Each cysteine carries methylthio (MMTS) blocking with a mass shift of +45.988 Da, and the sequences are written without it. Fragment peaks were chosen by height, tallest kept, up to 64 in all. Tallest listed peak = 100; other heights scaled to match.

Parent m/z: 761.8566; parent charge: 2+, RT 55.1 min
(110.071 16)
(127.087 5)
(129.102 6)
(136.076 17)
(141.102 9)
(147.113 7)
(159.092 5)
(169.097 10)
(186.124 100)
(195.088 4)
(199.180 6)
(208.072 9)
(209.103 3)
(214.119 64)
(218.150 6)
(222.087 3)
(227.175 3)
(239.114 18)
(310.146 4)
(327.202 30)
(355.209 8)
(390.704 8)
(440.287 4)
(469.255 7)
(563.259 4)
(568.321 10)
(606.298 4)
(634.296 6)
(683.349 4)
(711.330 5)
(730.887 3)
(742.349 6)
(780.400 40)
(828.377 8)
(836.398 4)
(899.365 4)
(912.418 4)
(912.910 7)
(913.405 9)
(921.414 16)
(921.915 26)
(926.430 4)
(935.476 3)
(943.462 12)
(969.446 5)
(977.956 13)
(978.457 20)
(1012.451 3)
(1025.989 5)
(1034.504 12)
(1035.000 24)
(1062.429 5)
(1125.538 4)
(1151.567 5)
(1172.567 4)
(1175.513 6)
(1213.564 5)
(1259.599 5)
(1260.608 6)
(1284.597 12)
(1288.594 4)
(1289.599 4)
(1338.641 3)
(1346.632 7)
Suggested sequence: THADYVLEMNMAK
Reliability: high, 99%
Mods: none
Chemical formula: C65H103N17O21S2
Error: +2.0 ppm
Share of listed intensity explained: 16%
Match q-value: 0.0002
Organism: Rattus norvegicus
Stretches of unproven order: D4-Y5, L7-M11
Matched peaks: {"y1": 147.113, "y2": 218.150, "y7": 836.398, "y8": 935.476, "y10": 1213.564, "y11": 1284.597, "y12++": 711.330, "b2": 239.114, "b3": 310.146, "y1-H2O": 129.102, "y11-NH3++": 634.296, "immonium H": 110.071, "immonium Y": 136.076}

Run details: Taxonomy: Rattus norvegicus. The study asks how a spontaneous nonsense mutation in the Tuft1 gene, found in the BXH6 recombinant inbred rat strain, affects glucose and lipid metabolism. Liver proteomes of four wild-type and four Tuft1 mutant BXH6 rats were compared by label-free DDA proteomics. Recorded for this sample: strain: BXH6 recombinant inbred; material: liver; genotype: wild type. Enzyme: trypsin. Note that the data were acquired on Orbitrap Exploris 480 with HCD fragmentation.